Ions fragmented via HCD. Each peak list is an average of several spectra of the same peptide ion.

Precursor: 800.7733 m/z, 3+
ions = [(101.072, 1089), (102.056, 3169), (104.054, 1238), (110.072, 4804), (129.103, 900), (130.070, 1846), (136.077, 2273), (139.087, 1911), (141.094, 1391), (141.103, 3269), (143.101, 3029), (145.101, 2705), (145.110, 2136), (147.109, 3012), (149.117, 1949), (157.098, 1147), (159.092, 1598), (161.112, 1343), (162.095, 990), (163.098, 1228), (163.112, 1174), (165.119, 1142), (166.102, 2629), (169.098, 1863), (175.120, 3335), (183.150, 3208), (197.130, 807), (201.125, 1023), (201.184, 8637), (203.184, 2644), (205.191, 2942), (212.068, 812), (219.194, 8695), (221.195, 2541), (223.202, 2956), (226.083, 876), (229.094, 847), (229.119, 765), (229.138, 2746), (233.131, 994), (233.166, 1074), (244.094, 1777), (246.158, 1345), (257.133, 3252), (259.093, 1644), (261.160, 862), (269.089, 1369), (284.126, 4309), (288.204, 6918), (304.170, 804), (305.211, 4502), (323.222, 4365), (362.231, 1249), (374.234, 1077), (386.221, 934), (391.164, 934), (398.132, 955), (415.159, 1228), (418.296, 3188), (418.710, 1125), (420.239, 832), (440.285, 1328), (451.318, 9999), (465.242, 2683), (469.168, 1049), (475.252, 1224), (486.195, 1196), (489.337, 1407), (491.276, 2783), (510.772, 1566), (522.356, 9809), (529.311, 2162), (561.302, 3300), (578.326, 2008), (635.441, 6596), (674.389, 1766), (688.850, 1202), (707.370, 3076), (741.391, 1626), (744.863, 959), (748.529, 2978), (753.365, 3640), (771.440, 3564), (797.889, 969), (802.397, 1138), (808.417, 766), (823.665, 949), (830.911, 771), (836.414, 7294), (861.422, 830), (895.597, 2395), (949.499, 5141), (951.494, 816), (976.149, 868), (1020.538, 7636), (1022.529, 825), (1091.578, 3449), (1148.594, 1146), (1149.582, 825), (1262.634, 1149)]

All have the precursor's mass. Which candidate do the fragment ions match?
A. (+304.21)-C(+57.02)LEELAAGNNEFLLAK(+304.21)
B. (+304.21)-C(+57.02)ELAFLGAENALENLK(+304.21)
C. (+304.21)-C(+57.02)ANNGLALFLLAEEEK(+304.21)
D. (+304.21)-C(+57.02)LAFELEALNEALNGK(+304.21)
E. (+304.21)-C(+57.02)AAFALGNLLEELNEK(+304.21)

(+304.21)-C(+57.02)LEELAAGNNEFLLAK(+304.21), choice A. b and y ions matched to peaks: 14 for A, 3 for B, 3 for C, 3 for D and 2 for E.

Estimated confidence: 99%
Identified fragments:
ion	m/z
y1	451.318
y2	522.356
y3	635.441
y4	748.529
y5	895.597
b1	465.242
b2	578.326
b3	707.370
b4	836.414
b5	949.499
b6	1020.538
b7	1091.578
b8	1148.594
b9	1262.634
a4	808.417
int(NEF)	391.164
int(GNNE)	415.159
E immonium	102.056
whole tag	305.211
b8 isotope	1149.582